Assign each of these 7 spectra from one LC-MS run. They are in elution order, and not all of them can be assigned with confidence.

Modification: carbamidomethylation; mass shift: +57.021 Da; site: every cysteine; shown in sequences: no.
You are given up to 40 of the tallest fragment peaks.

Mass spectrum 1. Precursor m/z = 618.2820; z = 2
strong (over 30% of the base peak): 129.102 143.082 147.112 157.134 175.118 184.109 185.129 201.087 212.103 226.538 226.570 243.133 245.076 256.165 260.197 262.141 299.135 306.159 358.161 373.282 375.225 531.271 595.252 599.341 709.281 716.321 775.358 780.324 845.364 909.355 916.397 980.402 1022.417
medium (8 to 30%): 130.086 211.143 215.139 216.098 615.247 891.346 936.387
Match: AALAEANGDM(ox)EK
Confidence: 99%
Explained intensity: 35%; Backbone bonds with an ion: 6 of 11
Peak labels:
129.102  y1-18
130.086  y1-17
143.082  b2
147.112  y1
256.165  b3
709.281  y6
716.321  y7-64
780.324  y7
845.364  y8-64
891.346  y8-18
909.355  y8
916.397  y9-64
980.402  y9

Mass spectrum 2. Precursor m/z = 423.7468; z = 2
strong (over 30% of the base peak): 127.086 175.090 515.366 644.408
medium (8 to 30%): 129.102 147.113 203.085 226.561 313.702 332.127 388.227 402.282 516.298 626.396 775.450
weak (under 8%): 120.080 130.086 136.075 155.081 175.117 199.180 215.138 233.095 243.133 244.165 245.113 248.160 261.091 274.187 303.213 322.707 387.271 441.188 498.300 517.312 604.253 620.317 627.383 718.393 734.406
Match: AMELVRK
Confidence: 99%
Explained intensity: 68%; Backbone bonds with an ion: 6 of 6
Peak labels:
129.102  y1-18
130.086  y1-17
147.113  y1
175.090  a2
203.085  b2
215.138  EL-28 internal
233.095  ME-28 internal
243.133  EL internal
261.091  ME internal
303.213  y2
313.702  y5-18^2+
322.707  y5^2+
332.127  b3
388.227  y6^2+
402.282  y3
498.300  ELVR internal
515.366  y4
626.396  y5-18
627.383  y5-17
644.408  y5
775.450  y6

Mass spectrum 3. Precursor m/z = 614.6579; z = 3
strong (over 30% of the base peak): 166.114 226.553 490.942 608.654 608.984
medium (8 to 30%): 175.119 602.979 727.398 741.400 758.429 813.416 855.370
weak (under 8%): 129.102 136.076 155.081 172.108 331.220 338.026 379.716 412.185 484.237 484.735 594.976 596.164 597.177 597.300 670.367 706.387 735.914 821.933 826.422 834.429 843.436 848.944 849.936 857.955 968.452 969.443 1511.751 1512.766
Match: QAGDTRENLVAQVERR
Confidence: 90%
Explained intensity: 64%; Backbone bonds with an ion: 5 of 15
Peak labels:
166.114  y2^2+
172.108  a2
175.119  y1
331.220  y2
379.716  y6^2+
484.237  b9-18^2+
608.654  p-18^3+
608.984  p-17^3+
670.367  y5-17
727.398  y12-17^2+
735.914  y12^2+
741.400  y6-17
758.429  y6
813.416  y14-17^2+
821.933  y14^2+
834.429  b15^2+
848.944  y15-17^2+
855.370  b8-17
968.452  b9-17
1511.751  b14
1512.766  b14 iso1

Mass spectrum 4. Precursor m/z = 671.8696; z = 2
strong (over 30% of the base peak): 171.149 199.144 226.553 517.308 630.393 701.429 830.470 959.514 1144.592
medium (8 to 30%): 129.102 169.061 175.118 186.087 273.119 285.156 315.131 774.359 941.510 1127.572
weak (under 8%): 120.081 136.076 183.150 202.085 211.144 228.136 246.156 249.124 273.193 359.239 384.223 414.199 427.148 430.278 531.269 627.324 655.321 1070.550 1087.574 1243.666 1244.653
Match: VVGQEEAISAIAR
Confidence: 99%
Explained intensity: 79%; Backbone bonds with an ion: 12 of 12
Peak labels:
171.149  a2
175.118  y1
186.087  GQ internal
199.144  b2
246.156  y2
285.156  VGQ internal
315.131  GQE internal
359.239  y3
384.223  b4
414.199  VGQE internal
430.278  y4
517.308  y5
630.393  y6
701.429  y7
830.470  y8
941.510  y9-18
959.514  y9
1070.550  y10-17
1087.574  y10
1127.572  y11-17
1144.592  y11
1243.666  y12

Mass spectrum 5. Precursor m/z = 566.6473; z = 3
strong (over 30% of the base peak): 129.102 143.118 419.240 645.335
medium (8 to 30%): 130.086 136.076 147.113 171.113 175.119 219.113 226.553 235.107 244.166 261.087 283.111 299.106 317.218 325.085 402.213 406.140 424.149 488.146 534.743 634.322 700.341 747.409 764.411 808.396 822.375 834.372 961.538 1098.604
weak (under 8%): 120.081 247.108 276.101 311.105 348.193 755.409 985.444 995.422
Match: GIETAKHTLLAMDGIK
Confidence: 90%
Explained intensity: 32%; Backbone bonds with an ion: 7 of 15
Peak labels:
129.102  y1-18
130.086  y1-17
143.118  a2
147.113  y1
171.113  b2
317.218  y3
634.322  y6
747.409  y7
755.409  y14-18^2+
764.411  y14^2+
961.538  y9
1098.604  y10

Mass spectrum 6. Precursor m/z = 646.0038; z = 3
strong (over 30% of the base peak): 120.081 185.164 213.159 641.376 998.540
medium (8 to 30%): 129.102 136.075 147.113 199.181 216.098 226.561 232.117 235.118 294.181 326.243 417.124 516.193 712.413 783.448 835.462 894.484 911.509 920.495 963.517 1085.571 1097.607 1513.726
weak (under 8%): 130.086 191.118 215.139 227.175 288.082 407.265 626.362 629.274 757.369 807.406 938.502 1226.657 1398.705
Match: RLDQLM(ox)EAQAEISFIR
Confidence: 60%
Peak labels:
120.081  imm(F)
626.362  b5
835.462  y7
963.517  y8
Probable second peptide in the scan: VLIVDGDEVSQAAPHLFK (3+), giving y1 147.113, b2 213.159, y2 294.181, b3 326.243, y3 407.265, y5 641.376, y6 712.413, y7 783.448, y8 911.509, y9 998.540, y10 1097.607, y11 1226.657, y13 1398.705, y14 1513.726

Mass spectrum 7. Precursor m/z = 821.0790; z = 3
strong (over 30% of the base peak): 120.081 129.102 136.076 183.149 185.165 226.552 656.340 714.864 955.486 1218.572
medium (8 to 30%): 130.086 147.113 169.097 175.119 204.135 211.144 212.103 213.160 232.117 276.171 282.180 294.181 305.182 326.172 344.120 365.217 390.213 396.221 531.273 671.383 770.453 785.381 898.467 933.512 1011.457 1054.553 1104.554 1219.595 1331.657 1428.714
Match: FKNPAIVYMNNDVGLEGYAAFK
Confidence: 99%
Explained intensity: 48%; Backbone bonds with an ion: 13 of 21
Peak labels:
120.081  imm(F)
129.102  y1-18
130.086  y1-17
136.076  imm(Y)
147.113  y1
276.171  b2
282.180  PAI internal
294.181  y2
344.120  NND internal
365.217  y3
390.213  b3
396.221  NPAI internal
656.340  y6
671.383  b6
770.453  b7
785.381  y7
898.467  y8
933.512  b8
955.486  y9
1054.553  y10

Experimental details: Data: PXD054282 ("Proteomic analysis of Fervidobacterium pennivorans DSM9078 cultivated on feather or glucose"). Derived from Fervidobacterium pennivorans DSM 9078. Experimental condition: strain: DSM 9078; genome: CP003260. The proteins underwent trypsin digestion. Acquisition instrument: Orbitrap Exploris 480.